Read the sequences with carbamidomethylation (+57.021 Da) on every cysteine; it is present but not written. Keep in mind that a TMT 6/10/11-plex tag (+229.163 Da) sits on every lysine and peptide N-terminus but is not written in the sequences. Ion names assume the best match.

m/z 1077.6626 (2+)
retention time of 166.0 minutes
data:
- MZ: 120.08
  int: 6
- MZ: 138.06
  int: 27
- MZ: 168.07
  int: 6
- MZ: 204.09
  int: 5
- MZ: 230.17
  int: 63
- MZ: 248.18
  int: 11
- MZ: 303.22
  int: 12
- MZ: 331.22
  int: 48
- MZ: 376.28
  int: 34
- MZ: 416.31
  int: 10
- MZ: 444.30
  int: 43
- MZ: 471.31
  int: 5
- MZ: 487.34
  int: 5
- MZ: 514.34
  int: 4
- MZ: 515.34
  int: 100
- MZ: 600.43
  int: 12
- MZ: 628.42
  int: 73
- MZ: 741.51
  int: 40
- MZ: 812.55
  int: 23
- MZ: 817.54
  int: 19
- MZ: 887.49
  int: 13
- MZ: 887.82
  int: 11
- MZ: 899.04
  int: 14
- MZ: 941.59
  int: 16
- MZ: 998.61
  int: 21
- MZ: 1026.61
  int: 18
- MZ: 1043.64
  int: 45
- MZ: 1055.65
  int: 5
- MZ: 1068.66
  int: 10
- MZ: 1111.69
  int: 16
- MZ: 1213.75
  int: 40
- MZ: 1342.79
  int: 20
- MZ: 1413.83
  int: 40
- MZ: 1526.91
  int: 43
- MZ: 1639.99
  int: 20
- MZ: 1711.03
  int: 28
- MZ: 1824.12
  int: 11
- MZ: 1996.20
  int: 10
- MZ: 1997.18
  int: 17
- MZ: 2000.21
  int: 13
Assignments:
| m/z | ion |
|---|---|
| 515.34 | b3 |
| 628.42 | b4 |
| 230.17 | tag ion |
| 331.22 | b1 |
| 1043.64 | y7 |
| 1526.91 | y12 |
| 444.30 | b2 |
| 1413.83 | y11 |
| 741.51 | b5 |
| 1213.75 | y9 |
| 376.28 | y1 |
| 1711.03 | y14 |
| 812.55 | b6 |
| 998.61 | b8 |
| 1639.99 | y13 |
| 1342.79 | y10 |
| 817.54 | y5 |
| 1026.61 | y7-NH3 |
| 1111.69 | b9 |
| 941.59 | b7 |
| 600.43 | a4 |
| 303.22 | a1 |
| 1824.12 | y15 |
| 416.31 | a2 |
| 1068.66 | precursor-H2O++ |
| 487.34 | a3 |
Peptide call: TIAIIAEGIPEALTRK
Chance of being right: 99%
Next best: -
Formula: C92[13C]8H174N22[15N]2O27
Calculated mass: 2153.3189 Da
Source protein: ATP-citrate synthase (ACLY, P53396)
Position in protein: 593-608
Taxon: Homo sapiens
Neutral mass: 2153.311 Da
Stretches of unproven order: P10-E11, A12-R15

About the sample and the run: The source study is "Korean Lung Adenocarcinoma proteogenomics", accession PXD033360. Sample species: Homo sapiens. Sample details: material: lung tissue; clinical group: never-smoker lung adenocarcinoma without EGFR or ALK alteration; extract: tryptic peptides, high-pH reversed-phase fraction, global proteome; fraction: 21. The digestion used trypsin. Mass spectrometer Q Exactive, fragmentation HCD.